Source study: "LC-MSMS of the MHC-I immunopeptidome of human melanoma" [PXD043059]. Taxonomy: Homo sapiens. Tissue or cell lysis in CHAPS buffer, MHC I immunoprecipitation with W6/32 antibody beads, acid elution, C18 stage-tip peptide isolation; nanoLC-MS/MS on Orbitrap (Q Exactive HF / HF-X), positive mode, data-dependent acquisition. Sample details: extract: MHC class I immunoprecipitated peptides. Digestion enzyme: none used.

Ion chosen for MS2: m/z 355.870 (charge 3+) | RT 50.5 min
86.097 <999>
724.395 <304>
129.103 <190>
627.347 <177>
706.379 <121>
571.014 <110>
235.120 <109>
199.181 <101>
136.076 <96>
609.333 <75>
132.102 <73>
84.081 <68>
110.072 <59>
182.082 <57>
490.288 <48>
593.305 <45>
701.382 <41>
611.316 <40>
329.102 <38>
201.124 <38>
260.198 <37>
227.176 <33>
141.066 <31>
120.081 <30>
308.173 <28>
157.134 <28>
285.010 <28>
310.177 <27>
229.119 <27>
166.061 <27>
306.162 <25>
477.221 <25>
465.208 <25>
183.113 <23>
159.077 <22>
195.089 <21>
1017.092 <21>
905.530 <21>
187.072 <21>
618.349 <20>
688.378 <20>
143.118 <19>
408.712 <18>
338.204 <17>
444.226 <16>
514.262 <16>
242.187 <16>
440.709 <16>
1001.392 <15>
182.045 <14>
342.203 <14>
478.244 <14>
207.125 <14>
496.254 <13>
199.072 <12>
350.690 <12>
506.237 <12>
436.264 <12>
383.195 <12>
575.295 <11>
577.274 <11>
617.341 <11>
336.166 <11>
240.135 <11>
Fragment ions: 132.102 = y1, 260.198 = y2, 490.288 = y4, 627.347 = y5, 724.395 = y6, 227.176 = b2, 342.203 = b3, 242.187 = y2-H2O, 609.333 = y5-H2O, 199.181 = a2, 201.124 = int(LD-CO), 207.125 = int(PH-CO), 229.119 = int(LD), 235.120 = int(PH), 336.166 = int(PHT), 465.208 = int(PHTE), 496.254 = int(HTEK), 593.305 = int(PHTEK), 84.081 = immonium K-NH3, 86.097 = immonium L/I, 110.072 = immonium H
Call: LLDPHTEKL
Match confidence: firm, 99%
Runners-up: n/a
Mods: none
Theoretical neutral mass: 1064.5866 Da
Intensity explained: 63%
Bonds covered: 6 of 8
From protein: Carbohydrate sulfotransferase 12 (CHST12, Q9NRB3)
Location: 307-315
Protein's organism: Homo sapiens
Neutral mass: 1064.588 Da
Residues the ladder does not order: T6-E7